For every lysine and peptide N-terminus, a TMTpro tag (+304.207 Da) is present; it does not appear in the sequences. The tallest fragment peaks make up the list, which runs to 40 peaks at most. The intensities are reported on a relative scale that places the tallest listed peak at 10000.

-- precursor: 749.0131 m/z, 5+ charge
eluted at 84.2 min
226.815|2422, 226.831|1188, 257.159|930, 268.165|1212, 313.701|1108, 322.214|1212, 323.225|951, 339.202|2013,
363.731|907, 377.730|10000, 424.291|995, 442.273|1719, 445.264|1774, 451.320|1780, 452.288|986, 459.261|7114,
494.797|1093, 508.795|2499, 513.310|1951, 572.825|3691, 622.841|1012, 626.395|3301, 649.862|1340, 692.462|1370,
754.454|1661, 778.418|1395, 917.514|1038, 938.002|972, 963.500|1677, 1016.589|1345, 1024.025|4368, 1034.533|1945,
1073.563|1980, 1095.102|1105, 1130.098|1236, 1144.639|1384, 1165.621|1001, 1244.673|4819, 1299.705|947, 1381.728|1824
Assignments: y7 778.418 | y9 +GQ 963.500 | y10 +A 1034.533 | y12 +PL 1244.673 | y12(2+) 622.841 | y13 +H 1381.728 | y18(2+) 938.002 | y20(2+) +GD 1024.025 | y21(2+) +V 1073.563 | y22(2+) +L 1130.098 | y23(2+) +A 1165.621 | b1 +H 442.273 | b2 +A 513.310 | b2(2+) 257.159 | b3 +L 626.395 | b3(2+) 313.701 | b4 +Q 754.454 | b4(2+) 377.730 | b5 +Y 917.514 | b5(2+) 459.261 | b6 +V 1016.589 | b6(2+) 508.795 | b7 +Q 1144.639 | b7(2+) 572.825 | b9(2+) +PG 649.862 | internal PGL 268.165 | internal PGLA 339.202 | internal PGLAL 452.288
Match: HALQYVQPGLALVGDAAHTIHPLAGQGVNLGYR, probability 0.99
Formula: C163[13C]7H267N47[15N]2O46; Calculated mass: 3740.0235 Da; Error: +1.5 ppm; Share of listed intensity explained: 81%; Bonds covered: 18 of 32; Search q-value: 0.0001; Neutral mass: 3740.029 Da; Residues whose order the peaks leave open: P8-G9, G14-D15, A16-I20, P22-L23, G25-Q26, G27-R33

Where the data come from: Enzyme used for proteolysis: trypsin. The mass spectrometer was Orbitrap Fusion Lumos.